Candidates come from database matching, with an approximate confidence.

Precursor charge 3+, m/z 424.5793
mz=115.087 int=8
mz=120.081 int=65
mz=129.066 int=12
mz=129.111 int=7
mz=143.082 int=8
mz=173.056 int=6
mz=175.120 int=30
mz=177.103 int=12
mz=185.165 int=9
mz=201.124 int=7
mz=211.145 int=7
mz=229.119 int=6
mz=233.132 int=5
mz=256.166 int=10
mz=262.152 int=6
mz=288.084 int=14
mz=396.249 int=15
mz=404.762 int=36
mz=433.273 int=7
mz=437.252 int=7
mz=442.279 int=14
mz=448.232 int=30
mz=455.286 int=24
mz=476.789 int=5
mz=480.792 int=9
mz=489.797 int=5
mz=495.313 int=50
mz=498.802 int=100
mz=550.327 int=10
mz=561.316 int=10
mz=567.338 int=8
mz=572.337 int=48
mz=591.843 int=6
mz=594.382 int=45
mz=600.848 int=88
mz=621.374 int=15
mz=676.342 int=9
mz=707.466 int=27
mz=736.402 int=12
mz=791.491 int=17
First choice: AGFSTPLRPGLR (prob. 99%)
Modifications: none; Molecular formula: C57H94N18O15; Calculated monoisotopic mass: 1270.7146 Da; Intensity explained: 58%; Bonds covered: 7 of 11; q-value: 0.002
Interpreted peaks: 120.081 (imm F), 129.066 (b2), 175.120 (y1), 211.145 (int PL), 396.249 (y7-NH3^2), 404.762 (y7^2), 442.279 (y4), 455.286 (y8^2), 489.797 (y9-H2O^2), 498.802 (y9^2), 572.337 (y10^2), 591.843 (y11-H2O^2), 600.848 (y11^2), 791.491 (y7-NH3)

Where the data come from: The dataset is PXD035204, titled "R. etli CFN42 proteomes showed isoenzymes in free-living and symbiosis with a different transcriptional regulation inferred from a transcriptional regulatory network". Sample organism: Rhizobium etli CFN 42. Sample conditions: strain: CFN42; material: free-living cells; setting: free-living culture; time: 6 h growth; medium: minimal medium with ammonium chloride and succinate. Enzymatic digestion was performed using trypsin. Mass spectrometer: LTQ. Fragmentation method: HCD.